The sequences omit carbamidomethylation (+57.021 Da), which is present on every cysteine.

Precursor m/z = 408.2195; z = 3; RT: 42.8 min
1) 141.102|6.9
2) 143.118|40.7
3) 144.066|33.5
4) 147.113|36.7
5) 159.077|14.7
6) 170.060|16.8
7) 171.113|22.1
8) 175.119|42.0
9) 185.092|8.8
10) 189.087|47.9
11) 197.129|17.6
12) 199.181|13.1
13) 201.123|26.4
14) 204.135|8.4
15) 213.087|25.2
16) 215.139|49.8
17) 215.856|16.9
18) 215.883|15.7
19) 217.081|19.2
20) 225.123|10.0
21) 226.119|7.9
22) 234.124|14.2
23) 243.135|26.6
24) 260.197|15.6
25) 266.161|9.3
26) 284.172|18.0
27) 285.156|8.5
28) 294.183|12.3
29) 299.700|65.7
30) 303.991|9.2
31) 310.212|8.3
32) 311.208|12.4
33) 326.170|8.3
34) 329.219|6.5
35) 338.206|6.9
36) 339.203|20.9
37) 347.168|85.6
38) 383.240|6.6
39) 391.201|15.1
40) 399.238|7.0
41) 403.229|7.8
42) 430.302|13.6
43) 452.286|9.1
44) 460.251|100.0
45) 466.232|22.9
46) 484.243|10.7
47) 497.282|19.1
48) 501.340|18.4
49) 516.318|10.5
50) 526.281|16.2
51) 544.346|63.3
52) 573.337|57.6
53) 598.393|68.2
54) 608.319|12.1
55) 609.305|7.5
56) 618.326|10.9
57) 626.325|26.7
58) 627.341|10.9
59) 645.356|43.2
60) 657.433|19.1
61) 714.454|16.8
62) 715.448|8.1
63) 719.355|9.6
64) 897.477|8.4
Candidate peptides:
#1 PDLGTLENVHK, 0.90
Modified residues: none
Explained intensity: 15%
Backbone bonds with an ion: 8 of 10
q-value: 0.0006
Protein match: Phosphatidylinositol transfer protein alpha isoform (PITPNA, Q2HJ54)
Position in protein: 117-127
Measured neutral mass: 1221.637 Da
Ion assignments:
147.113	y1
185.092	a2
213.087	b2
266.161	y2-H2O
284.172	y2
326.170	b3
383.240	y3
466.232	b5-H2O
484.243	b5
497.282	y4
608.319	y5-H2O
609.305	y5-NH3
626.325	y5
897.477	y8

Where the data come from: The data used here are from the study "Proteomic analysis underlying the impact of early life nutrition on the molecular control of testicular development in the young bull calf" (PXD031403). Source organism: Bos taurus. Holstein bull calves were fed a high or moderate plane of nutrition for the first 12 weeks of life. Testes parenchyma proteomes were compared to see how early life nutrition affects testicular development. Experimental condition: material: testes parenchyma. Digestion: trypsin. Instrument used: Q Exactive. Fragmentation used: HCD.